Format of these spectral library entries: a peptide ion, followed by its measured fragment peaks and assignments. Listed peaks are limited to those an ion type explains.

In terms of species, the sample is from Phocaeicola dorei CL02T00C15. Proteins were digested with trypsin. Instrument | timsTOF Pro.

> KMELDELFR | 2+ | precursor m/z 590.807
1. Masse 921.469 Int. 1.00 [y7+]
2. Masse 582.290 Int. 0.92 [precursor-NH3++]
3. Masse 792.424 Int. 0.82 [y6+]
4. Masse 1053.516 Int. 0.62 [y8+ isotope]
5. Masse 1052.509 Int. 0.57 [y8+]
6. Masse 564.317 Int. 0.56 [y4+]
7. Masse 679.342 Int. 0.40 [y5+]
8. Masse 581.797 Int. 0.31 [precursor-H2O++]
9. Masse 322.189 Int. 0.23 [y2+]
P(correct): 99%

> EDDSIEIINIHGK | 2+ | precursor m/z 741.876
1. Masse 923.533 Int. 1.00 [y8+]
2. Masse 794.488 Int. 0.63 [y7+]
3. Masse 681.404 Int. 0.60 [y6+]
4. Masse 429.124 Int. 0.55 [b4-H2O+]
5. Masse 568.321 Int. 0.52 [y5+]
6. Masse 732.878 Int. 0.47 [precursor-H2O++]
7. Masse 542.208 Int. 0.35 [b5-H2O+]
8. Masse 447.136 Int. 0.33 [b4+]
9. Masse 532.226 Int. 0.32 [a5+]
10. Masse 342.096 Int. 0.22 [b3-H2O+]
11. Masse 671.255 Int. 0.21 [b6-H2O+]
12. Masse 341.196 Int. 0.21 [y3+]
13. Masse 1036.614 Int. 0.20 [y9+]
14. Masse 560.225 Int. 0.19 [b5+]
15. Masse 454.277 Int. 0.18 [y4+]
16. Masse 562.330 Int. 0.17 [y10++]
17. Masse 689.264 Int. 0.17 [b6+]
18. Masse 802.345 Int. 0.16 [b7+]
19. Masse 360.103 Int. 0.12 [b3+]
P(correct): 99%

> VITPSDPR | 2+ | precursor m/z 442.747
1. Masse 672.327 Int. 1.00 [y6+]
2. Masse 571.283 Int. 0.78 [y5+]
3. Masse 272.171 Int. 0.67 [y2+]
4. Masse 474.234 Int. 0.12 [y4+]
5. Masse 785.415 Int. 0.10 [y7+]
6. Masse 434.230 Int. 0.09 [precursor-NH3++]
7. Masse 384.209 Int. 0.07 [y7-H2O++]
8. Masse 213.158 Int. 0.05 [b2+]
9. Masse 255.147 Int. 0.05 [y2-NH3+]
10. Masse 595.306 Int. 0.04 [b6-H2O+]
11. Masse 613.318 Int. 0.04 [b6+]
P(correct): 99%

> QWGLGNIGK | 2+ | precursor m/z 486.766
1. Masse 658.386 Int. 1.00 [y7+]
2. Masse 477.762 Int. 0.62 [precursor-H2O++]
3. Masse 638.303 Int. 0.35 [b6-H2O+]
4. Masse 601.366 Int. 0.26 [y6+]
5. Masse 355.141 Int. 0.17 [b3-NH3+]
6. Masse 342.176 Int. 0.16 [int GLGN]
7. Masse 844.469 Int. 0.12 [y8+]
8. Masse 751.381 Int. 0.11 [b7-H2O+]
9. Masse 287.151 Int. 0.11 [a2+]
10. Masse 317.221 Int. 0.11 [y3+]
11. Masse 641.361 Int. 0.10 [y7-NH3+]
12. Masse 524.267 Int. 0.08 [b5-H2O+]
13. Masse 584.335 Int. 0.07 [y6-NH3+]
14. Masse 809.397 Int. 0.07 [b8-NH3+]
15. Masse 431.259 Int. 0.07 [y4+]
16. Masse 298.118 Int. 0.07 [b2-NH3+]
17. Masse 525.256 Int. 0.07 [b5-NH3+]
P(correct): 99%

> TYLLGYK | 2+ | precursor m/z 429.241
1. Masse 593.366 Int. 1.00 [y5+]
2. Masse 480.281 Int. 0.37 [y4+]
3. Masse 237.124 Int. 0.29 [a2+]
4. Masse 367.199 Int. 0.28 [y3+]
5. Masse 756.431 Int. 0.27 [y6+]
6. Masse 265.117 Int. 0.08 [b2+]
7. Masse 310.177 Int. 0.05 [y2+]
8. Masse 378.718 Int. 0.04 [y6++]
9. Masse 284.198 Int. 0.04 [int LLG]
10. Masse 447.260 Int. 0.03 [int YLLG]
11. Masse 293.150 Int. 0.02 [y2-NH3+]
P(correct): 99%